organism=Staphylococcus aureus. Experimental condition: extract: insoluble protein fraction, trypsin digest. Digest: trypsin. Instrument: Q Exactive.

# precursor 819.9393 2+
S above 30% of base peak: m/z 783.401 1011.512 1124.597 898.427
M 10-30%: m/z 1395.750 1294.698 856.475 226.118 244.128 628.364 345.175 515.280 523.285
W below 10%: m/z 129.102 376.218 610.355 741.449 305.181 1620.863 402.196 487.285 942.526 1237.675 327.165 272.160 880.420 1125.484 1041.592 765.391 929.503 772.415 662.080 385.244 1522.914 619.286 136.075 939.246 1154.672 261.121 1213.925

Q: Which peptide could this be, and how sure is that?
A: DKTGLLLDPYFAGTK
Match probability: 0.99

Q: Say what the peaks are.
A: 305.181 = y3 +GTK | 376.218 = y4 +A | 523.285 = y5 +F | 783.401 = y7 +PY | 898.427 = y8 +D | 1011.512 = y9 +L | 1124.597 = y10 +L | 1237.675 = y11 +L | 1294.698 = y12 +G | 1395.750 = y13 +T | 244.128 = b2 +DK | 345.175 = b3 +T | 402.196 = b4 +G | 515.280 = b5 +L | 628.364 = b6 +L | 741.449 = b7 +L | 856.475 = b8 +D | 129.102 = y1-18 | 765.391 = y7-18 | 880.420 = y8-18 | 226.118 = b2-18 | 327.165 = b3-18 | 610.355 = b6-18 | 487.285 = a5 | 261.121 = int PY | 272.160 = int TGL | 385.244 = int TGLL | 136.075 = Imm-Y

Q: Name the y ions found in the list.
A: y3, y4, y5, y7, y8, y9, y10, y11, y12 and y13.

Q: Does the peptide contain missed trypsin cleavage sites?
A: 1 missed: after K2.